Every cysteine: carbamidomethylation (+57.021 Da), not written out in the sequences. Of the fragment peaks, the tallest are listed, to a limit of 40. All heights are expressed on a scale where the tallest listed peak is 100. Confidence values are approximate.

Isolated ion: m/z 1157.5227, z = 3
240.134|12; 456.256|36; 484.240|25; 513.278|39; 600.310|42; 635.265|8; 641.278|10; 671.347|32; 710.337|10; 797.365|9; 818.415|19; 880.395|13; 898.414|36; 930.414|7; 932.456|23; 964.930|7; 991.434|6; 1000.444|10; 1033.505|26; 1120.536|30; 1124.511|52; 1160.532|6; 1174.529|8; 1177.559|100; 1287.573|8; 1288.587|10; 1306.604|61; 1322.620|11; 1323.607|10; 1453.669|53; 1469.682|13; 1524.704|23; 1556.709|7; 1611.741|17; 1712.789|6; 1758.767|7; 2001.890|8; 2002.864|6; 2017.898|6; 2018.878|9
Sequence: KEPEPESTPEPTFSSDTSAFEGSTNFASGPPSR [0.99]
Calculated mass: 3469.5434 Da; Mass error: +0.8 ppm; Cleavages seen: 22 of 32; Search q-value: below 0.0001; Organism: Ectocarpus siliculosus; Neutral mass: 3469.546 Da; Residues the ladder does not order: K1-E4, P5-E6, P9-E10, P11-T12, S15-D16, P30-R33
Fragment assignments:
mz,ion
1177.559,y12
1306.604,y13
1453.669,y14
1124.511,b10
600.310,y6
513.278,y5
456.256,y4
898.414,b8
671.347,y7
1120.536,y11
1033.505,y10
484.240,b4
932.456,y9
1524.704,y15
818.415,y8
1611.741,y16
1469.682,b13
880.395,b8-H2O
240.134,b2-H2O
1322.620,b12
641.278,int(PEPEST)
1000.444,b19-H2O++
710.337,b6
1288.587,y13-H2O
797.365,b7
635.265,int(PTFSSD)
2001.890,y20
1758.767,b16
930.414,b17++
964.930,b18-H2O++
1556.709,b14
1712.789,y17
2017.898,b19
1160.532,y12-NH3

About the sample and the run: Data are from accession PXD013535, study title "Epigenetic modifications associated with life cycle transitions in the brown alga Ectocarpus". The sample derives from Ectocarpus siliculosus. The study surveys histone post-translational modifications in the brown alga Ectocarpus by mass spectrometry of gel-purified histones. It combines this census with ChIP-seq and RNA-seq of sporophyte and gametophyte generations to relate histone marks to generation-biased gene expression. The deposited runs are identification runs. Experimental condition: strain: Ec32; material: histones from isolated nuclei; extract: acid-extracted histones, SDS-PAGE gel band, protease digest. Proteolysis: trypsin. Spectra were recorded on Q Exactive HF-X using HCD fragmentation.